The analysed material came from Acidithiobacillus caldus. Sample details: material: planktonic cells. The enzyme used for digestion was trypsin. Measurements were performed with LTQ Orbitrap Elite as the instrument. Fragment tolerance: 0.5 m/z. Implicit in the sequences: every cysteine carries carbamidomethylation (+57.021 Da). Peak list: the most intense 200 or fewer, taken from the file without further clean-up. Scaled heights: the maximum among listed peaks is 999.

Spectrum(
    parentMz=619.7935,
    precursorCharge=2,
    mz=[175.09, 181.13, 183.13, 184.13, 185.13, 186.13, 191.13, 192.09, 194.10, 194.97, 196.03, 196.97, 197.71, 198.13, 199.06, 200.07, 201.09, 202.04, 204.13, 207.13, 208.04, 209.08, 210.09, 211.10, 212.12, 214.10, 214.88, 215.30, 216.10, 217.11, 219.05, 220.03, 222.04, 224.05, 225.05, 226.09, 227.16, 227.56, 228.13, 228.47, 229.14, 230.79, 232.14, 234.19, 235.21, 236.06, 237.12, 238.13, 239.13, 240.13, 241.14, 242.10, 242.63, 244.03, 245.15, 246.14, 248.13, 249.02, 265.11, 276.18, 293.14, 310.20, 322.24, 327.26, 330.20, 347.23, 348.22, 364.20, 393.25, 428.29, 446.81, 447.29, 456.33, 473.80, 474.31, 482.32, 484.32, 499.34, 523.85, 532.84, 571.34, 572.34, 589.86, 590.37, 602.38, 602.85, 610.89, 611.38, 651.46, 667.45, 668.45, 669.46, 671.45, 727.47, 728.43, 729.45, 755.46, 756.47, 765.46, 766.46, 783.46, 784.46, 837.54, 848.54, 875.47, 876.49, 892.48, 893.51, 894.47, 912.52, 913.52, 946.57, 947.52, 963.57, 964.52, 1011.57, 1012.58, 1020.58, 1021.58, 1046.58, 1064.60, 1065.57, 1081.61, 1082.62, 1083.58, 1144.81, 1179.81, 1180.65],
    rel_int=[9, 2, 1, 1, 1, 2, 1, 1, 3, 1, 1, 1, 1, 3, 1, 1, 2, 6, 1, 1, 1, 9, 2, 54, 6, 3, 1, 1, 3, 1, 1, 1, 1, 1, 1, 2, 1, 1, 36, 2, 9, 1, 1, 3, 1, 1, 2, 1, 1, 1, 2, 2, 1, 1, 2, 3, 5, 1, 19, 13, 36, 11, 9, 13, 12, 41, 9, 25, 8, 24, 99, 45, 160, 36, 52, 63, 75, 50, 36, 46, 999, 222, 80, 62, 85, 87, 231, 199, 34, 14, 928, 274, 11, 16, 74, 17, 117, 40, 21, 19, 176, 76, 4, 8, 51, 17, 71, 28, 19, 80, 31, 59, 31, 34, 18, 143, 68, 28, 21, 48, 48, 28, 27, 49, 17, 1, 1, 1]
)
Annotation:
- b2, 293.14
- b3, 364.20
- y10++, 473.80
- y5-NH3, 482.32
- y5, 499.34
- p-H2O++, 610.89
- b6-H2O, 651.46
- y8, 728.43
- y8 isotope, 729.45
- y9, 875.47
- y9 isotope, 876.49
- y10, 946.57
- y10 isotope, 947.52
- a11, 1064.60
Candidates:
1. YEAFGTAGHASK, high
Mods: none | Precursor error: -0.2 ppm | Source protein: Fructose-1,6-bisphosphate aldolase (BAE27_14750, A0A1E7YIX5) | Organism: Acidithiobacillus caldus | Order taken from the database: Y1-E2, G5-A7, G8-K12